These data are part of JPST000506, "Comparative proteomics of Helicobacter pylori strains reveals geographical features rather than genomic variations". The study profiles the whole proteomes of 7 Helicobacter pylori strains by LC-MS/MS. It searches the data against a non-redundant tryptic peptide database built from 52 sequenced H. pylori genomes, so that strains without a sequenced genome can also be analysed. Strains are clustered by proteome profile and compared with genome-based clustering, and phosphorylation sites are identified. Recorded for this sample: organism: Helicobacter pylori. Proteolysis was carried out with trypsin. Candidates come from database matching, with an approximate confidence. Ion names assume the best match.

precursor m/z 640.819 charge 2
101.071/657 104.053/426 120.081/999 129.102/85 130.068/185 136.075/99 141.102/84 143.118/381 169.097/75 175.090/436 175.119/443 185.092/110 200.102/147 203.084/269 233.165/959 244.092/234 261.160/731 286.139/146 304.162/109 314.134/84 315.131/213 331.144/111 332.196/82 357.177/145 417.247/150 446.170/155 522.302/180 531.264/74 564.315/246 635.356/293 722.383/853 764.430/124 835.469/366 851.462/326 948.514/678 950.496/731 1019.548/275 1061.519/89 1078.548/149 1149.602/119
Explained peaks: [(120.081, "F immonium"), (722.383, "y6"), (950.496, "y8"), (101.071, "Q immonium"), (175.119, "y1"), (175.090, "a2"), (104.053, "M immonium"), (835.469, "y7"), (635.356, "y5"), (203.084, "b2"), (564.315, "y4"), (244.092, "internal QD"), (315.131, "internal AQD"), (446.170, "b4"), (417.247, "y3"), (1078.548, "y9"), (200.102, "internal AQ"), (357.177, "internal QDL"), (1149.602, "y10"), (331.144, "b3"), (304.162, "y2"), (1061.519, "y9-NH3"), (531.264, "y9-NH3²⁺")]
Ranked matches:
- MAQDLSAFLER: very strong
PTMs: none
Protein: Iron-sulfur cluster carrier protein (mrp, O24999)
Measured neutral mass: 1279.623 Da
Probable co-eluting peptide: FLAPSEIAYLR (2+), giving b2 261.160, b3 332.196, y4 522.302, y6 764.430, y7 851.462, y8 948.514, y9 1019.548